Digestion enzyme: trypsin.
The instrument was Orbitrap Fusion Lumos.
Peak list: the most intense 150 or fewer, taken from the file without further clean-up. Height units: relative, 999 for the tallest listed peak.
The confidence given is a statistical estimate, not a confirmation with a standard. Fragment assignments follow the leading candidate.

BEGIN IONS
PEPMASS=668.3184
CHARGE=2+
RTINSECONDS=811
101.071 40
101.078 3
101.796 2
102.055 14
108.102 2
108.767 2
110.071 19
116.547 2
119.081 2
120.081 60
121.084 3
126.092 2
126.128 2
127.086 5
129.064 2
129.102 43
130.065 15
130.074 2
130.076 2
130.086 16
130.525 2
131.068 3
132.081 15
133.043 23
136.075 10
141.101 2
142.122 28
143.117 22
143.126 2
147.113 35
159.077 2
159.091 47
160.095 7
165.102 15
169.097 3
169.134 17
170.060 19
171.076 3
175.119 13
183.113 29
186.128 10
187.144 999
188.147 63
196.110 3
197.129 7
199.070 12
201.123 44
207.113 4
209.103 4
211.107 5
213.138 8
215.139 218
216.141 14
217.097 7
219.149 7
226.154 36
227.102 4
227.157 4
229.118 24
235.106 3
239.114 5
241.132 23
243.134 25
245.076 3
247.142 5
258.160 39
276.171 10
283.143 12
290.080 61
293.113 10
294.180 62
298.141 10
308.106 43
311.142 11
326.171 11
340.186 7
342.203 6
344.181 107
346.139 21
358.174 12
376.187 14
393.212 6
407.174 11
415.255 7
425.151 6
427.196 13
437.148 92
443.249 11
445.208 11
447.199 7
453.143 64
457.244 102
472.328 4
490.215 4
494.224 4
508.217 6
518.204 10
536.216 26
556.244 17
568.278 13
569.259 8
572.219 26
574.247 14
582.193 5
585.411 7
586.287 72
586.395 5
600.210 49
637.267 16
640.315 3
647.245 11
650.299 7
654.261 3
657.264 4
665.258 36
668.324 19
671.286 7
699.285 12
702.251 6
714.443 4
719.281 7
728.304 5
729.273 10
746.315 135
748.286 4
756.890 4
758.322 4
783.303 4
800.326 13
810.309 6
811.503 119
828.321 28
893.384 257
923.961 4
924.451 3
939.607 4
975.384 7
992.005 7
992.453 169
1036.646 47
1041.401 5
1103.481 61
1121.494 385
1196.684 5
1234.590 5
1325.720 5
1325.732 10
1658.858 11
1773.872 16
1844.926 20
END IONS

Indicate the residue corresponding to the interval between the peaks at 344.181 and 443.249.
Spacing 99.068 -> valine (V), residue mass 99.068.

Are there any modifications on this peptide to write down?
Yes. Modification entry: carbamidomethylation on C6.

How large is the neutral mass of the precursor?
Take the m/z, subtract 1.00728, multiply what remains by 2, and you get 1334.622 Da.

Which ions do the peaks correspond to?
147.113 = y1+; 294.180 = y2+; 457.244 = y3+; 586.287 = y4+; 746.315 = y5+; 893.384 = y6+; 447.199 = y6++; 992.453 = y7+; 1121.494 = y8+; 1234.590 = y9+; 215.139 = b2+; 344.181 = b3+; 443.249 = b4+; 129.102 = y1-H2O+; 130.086 = y1-NH3+; 276.171 = y2-H2O+; 568.278 = y4-H2O+; 569.259 = y4-NH3+; 728.304 = y5-H2O+; 1103.481 = y8-H2O+; 197.129 = b2-H2O+; 326.171 = b3-H2O+; 187.144 = a2+; 415.255 = a4+; 201.123 = internal EV-CO; 211.107 = internal EV-H2O; 219.149 = internal VF-CO; 229.118 = internal EV; 243.134 = internal IE; 247.142 = internal VF; 290.080 = internal C[Carbamidomethyl]E; 293.113 = internal EY; 308.106 = internal FC[Carbamidomethyl]; 342.203 = internal IEV; 358.174 = internal EVF-H2O; 376.187 = internal EVF; 407.174 = internal VFC[Carbamidomethyl]; 437.148 = internal FC[Carbamidomethyl]E; 453.143 = internal C[Carbamidomethyl]EY; 536.216 = internal EVFC[Carbamidomethyl]; 600.210 = internal FC[Carbamidomethyl]EY; 102.055 = immonium E; 120.081 = immonium F; 133.043 = immonium C(cam); 136.075 = immonium Y; 121.084 = immonium F M+1; 188.147 = a2+ M+1; 216.141 = b2+ M+1

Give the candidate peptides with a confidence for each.
* TIEVFC[Carbamidomethyl]EYFK - confident, 99%

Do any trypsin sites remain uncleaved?
No site was missed.

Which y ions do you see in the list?
y1, y2, y3, y4, y5, y6, y7, y8 and y9.

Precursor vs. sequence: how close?
We calculate m/z 668.3181, so the error is +0.4 ppm.